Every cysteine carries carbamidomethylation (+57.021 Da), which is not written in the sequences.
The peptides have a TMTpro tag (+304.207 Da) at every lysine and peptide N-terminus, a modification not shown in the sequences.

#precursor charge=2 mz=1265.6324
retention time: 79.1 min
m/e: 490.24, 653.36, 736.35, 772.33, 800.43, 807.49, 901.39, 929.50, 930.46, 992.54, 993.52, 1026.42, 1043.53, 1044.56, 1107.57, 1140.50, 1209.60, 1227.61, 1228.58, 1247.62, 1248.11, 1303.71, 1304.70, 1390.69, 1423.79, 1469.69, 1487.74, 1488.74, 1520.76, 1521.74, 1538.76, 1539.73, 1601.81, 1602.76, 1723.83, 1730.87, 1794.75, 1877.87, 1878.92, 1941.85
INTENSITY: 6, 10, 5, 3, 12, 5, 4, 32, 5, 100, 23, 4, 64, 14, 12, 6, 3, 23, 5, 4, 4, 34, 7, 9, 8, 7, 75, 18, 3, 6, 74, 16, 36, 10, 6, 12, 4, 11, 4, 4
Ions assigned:
y6: 736.35
y7 +A: 807.49
y9 +GQ: 992.54
y10 +N[Deamidated]: 1107.57
y12 +PV: 1303.71
y13 +S: 1390.69
y14 +P: 1487.74
y15 +N: 1601.81
y16 +E: 1730.87
y17 +F: 1877.87
b2 +GQ: 490.24
b3 +Y: 653.36
b4 +F: 800.43
b5 +E: 929.50
b6 +N: 1043.53
b7 +P: 1140.50
b8 +S: 1227.61
b10 +PV: 1423.79
b11 +N[Deamidated]: 1538.76
b13 +GQ: 1723.83
b14 +A: 1794.75
b15 +F: 1941.85
y14-H2O: 1469.69
b6-NH3: 1026.42
b8-H2O: 1209.60
b11-H2O: 1520.76
b11-NH3: 1521.74
a4: 772.33
a5: 901.39
b5 13C: 930.46
y9 13C: 993.52
b6 13C: 1044.56
b8 13C: 1228.58
y12 13C: 1304.70
y14 13C: 1488.74
b11 13C: 1539.73
y15 13C: 1602.76
y17 13C: 1878.92
Candidate peptides: {"GQYFENPSPVN[Deamidated]GQAFTEIAR": "99%"}
Modifications: deamidation on N11 | Calculated mass: 2529.2461 Da | Error: +1.7 ppm | Cleavages seen: 12 of 19 | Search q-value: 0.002 | Neutral mass: 2529.250 Da | Stretches of unproven order: G1-Q2, P9-V10, G12-Q13, T16-R20

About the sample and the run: Taxon: Streptomyces formicae. Sample conditions: material: whole-cell biomass; medium: SFM agar; time: 5 days growth. enzyme=trypsin. MS/MS on Orbitrap Eclipse, fragmentation by CID. Fragment tolerance: 0.5 m/z.